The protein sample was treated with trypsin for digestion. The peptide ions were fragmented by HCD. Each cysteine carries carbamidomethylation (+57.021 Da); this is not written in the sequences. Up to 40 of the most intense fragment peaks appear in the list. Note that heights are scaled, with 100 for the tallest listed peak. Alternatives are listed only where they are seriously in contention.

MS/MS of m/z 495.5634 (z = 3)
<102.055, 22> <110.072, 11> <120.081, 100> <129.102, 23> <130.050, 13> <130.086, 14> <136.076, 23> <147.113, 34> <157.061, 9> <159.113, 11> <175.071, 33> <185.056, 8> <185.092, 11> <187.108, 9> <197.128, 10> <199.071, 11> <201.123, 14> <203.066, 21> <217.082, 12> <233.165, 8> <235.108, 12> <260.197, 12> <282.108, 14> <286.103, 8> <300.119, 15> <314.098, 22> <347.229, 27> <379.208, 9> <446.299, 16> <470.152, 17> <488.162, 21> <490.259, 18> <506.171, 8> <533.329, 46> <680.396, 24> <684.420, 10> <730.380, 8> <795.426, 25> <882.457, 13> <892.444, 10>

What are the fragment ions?
- 102.055: imm. E
- 120.081: imm. F
- 129.102: y1-H2O
- 130.086: y1-NH3
- 147.113: y1
- 159.113: int(SV-CO)
- 175.071: a2
- 185.056: b2-H2O
- 185.092: int(SP)
- 187.108: int(SV)
- 199.071: int(SE-H2O)
- 201.123: int(SL)
- 203.066: b2
- 217.082: int(SE)
- 235.108: int(FS)
- 260.197: y2
- 282.108: int(PSD-H2O)
- 300.119: int(PSD)
- 314.098: b3-H2O
- 347.229: y3
- 446.299: y4
- 488.162: b5-H2O
- 490.259: y9(2+)
- 506.171: b5
- 533.329: y5
- 680.396: y6
- 795.426: y7
- 882.457: y8

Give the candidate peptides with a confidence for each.
DSESSPSDFSVSLK (secure, 99%)